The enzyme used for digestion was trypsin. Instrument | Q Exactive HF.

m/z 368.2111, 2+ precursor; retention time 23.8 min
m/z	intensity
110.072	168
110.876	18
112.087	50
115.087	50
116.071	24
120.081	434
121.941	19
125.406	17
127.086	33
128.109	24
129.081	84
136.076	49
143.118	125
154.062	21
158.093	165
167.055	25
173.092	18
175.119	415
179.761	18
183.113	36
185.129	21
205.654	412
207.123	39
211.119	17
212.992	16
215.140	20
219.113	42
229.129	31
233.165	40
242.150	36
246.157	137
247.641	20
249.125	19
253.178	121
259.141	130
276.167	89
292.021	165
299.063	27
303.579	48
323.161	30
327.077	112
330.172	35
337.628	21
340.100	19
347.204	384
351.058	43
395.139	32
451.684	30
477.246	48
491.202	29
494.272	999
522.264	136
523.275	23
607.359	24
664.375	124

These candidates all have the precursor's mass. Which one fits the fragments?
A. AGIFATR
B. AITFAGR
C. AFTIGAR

The answer is A. Count the b and y ions that match: 8 for A, 3 for B and 4 for C.

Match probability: 0.99
Ions assigned:
175.119	y1
276.167	y2
347.204	y3
494.272	y4
247.641	y4++
607.359	y5
664.375	y6
242.150	b3
158.093	y1-NH3
259.141	y2-NH3
330.172	y3-NH3
477.246	y4-NH3
173.092	internal-AT
219.113	internal-FA
112.087	immonium R-NH3
120.081	immonium F